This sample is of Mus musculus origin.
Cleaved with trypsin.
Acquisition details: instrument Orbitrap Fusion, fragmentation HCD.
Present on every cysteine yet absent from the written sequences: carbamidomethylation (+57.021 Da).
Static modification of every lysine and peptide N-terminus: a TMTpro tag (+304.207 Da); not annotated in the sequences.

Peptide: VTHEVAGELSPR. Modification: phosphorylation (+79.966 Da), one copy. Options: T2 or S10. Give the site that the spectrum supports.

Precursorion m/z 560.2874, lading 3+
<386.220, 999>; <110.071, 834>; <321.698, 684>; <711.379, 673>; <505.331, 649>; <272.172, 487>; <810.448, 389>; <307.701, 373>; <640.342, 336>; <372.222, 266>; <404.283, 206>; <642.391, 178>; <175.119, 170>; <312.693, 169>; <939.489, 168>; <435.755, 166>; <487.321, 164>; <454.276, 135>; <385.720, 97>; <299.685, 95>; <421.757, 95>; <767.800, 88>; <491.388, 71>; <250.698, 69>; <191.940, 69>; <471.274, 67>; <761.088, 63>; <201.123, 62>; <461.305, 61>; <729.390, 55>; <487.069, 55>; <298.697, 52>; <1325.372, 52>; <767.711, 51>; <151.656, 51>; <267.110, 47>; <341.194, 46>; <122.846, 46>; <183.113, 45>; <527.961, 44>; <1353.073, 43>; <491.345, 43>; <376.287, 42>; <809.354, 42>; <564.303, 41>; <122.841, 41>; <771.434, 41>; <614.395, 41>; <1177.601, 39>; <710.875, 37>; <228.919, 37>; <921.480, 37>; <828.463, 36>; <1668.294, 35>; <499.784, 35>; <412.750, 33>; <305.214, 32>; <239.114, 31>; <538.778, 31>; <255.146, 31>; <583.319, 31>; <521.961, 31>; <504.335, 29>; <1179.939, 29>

Position of the modification: S10. Written out: VTHEVAGELS(+79.97)PR. Localization to S10 is in line with b3 2+ at 321.698, b4 2+ at 386.220 and b2 at 505.331; localization to T2 is not.

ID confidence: 0.99
Labelled peaks:
110.07,imm H
175.12,y1
239.11,internal TH
255.15,y2-NH3
267.11,internal HE
272.17,y2
305.21,whole tag
312.69,b3-H2O 2+
321.70,b3 2+
341.19,y3-H3PO4
376.29,a1
386.22,b4 2+
404.28,b1
435.76,b5 2+
454.28,y4-H3PO4
471.27,b6 2+
487.32,b2-H2O
499.78,b7 2+
505.33,b2
538.78,y10-H3PO4 2+
564.30,b8 2+
583.32,y5-H3PO4
614.40,a3
640.34,y6-H3PO4
642.39,b3
711.38,y7-H3PO4
771.43,b4
809.35,y7
810.45,y8-H3PO4
939.49,y9-H3PO4
1177.60,y11-H3PO4